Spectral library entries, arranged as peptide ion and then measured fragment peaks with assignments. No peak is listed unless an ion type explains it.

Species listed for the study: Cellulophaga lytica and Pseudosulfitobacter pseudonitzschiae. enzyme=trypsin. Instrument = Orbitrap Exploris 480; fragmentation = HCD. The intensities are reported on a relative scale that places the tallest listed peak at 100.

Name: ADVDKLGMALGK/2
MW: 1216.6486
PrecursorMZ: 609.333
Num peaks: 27
129.102 100 y1-H2O
130.087 15 y1-NH3
147.113 31 y1
186.124 15 y2-H2O
187.072 24 b2
204.134 69 y2
244.129 22 internal-DK
286.139 13 b3
317.219 21 y3
388.255 18 y4
401.166 19 b4
409.253 16 y8^2
466.767 19 y9^2
516.301 52 y10^2
573.812 29 y11^2
576.318 77 y6
600.329 12 prec-H2O^2
624.335 11 b6-H2O
642.346 22 b6
689.402 73 y7
817.497 38 y8
830.410 14 b8
901.444 21 b9
932.525 60 y9
1014.534 12 b10
1031.592 15 y10
1071.548 10 b11
How sure: confident, 99%

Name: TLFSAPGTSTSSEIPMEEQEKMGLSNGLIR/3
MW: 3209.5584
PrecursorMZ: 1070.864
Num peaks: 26
120.081 9 imm. F
175.119 4 y1
187.144 21 a2
215.139 22 b2
362.209 8 b3
431.229 9 b4-H2O
449.240 6 b4
492.278 5 a5
502.266 14 b5-H2O
520.277 6 b5
659.385 5 y6
829.491 10 y8
916.458 25 y16^2
960.532 8 y9
972.997 5 y17^2
1081.041 5 y19^2
1124.559 8 y20^2
1175.078 7 y21^2
1218.583 11 y22^2
1269.104 4 y23^2
1297.616 7 y24^2
1337.139 8 y25-H2O^2
1346.143 100 y25^2
1381.664 7 y26^2
1425.177 8 y27^2
1831.890 12 y16
How sure: confident, 99%

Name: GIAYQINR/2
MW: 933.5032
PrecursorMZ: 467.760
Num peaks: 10
136.076 45 imm. Y
143.118 80 a2
171.113 35 b2
175.119 10 y1
242.150 14 b3
402.246 20 y3
513.278 8 y4-NH3
530.304 47 y4
693.368 53 y5
764.405 100 y6
How sure: confident, 99%

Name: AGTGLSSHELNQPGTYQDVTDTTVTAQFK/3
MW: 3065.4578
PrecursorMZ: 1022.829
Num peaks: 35
136.076 9 imm. Y
238.119 13 internal-PGT-H2O
256.129 11 internal-PGT
292.129 6 internal-YQ
294.181 11 y2
407.157 8 internal-YQD
422.241 10 y3
493.278 14 y4
547.251 12 internal-PGTYQ
594.325 30 y5
598.289 11 b12^2
662.279 28 internal-PGTYQD
693.397 11 y6
716.844 8 b15-H2O^2
717.342 9 b15-NH3^2
725.851 7 b15^2
794.442 13 y7
798.375 6 b16-H2O^2
840.387 13 b9
895.489 20 y8
927.453 10 y17-H2O^2
928.933 7 b18^2
936.457 46 y17^2
953.469 20 b10
1010.518 24 y9
1067.515 30 b11
1111.563 64 y10
1177.562 8 b12-H2O
1195.572 100 b12
1210.634 21 y11
1325.659 33 y12
1436.695 7 y13-NH3
1450.694 6 b15
1453.720 14 y13
1616.786 6 y14
How sure: confident, 99%

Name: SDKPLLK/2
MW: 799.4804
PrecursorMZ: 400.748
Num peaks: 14
129.102 100 y1-H2O
130.086 33 y1-NH3
147.113 39 y1
175.072 8 a2
203.067 8 b2
260.198 10 y2
299.720 8 y5^2
324.229 10 internal-PLL
357.230 9 y6^2
452.325 9 y4-H2O
470.334 47 y4
541.300 18 b5
598.432 19 y5
654.384 13 b6
How sure: confident, 99%

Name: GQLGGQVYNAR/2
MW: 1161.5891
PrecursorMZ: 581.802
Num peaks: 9
169.061 21 b2-NH3
175.119 61 y1
186.087 61 b2
338.183 24 b4-H2O
523.263 22 y4
622.334 22 y5
807.414 33 y7
864.433 100 y8
977.516 51 y9
How sure: confident, 99%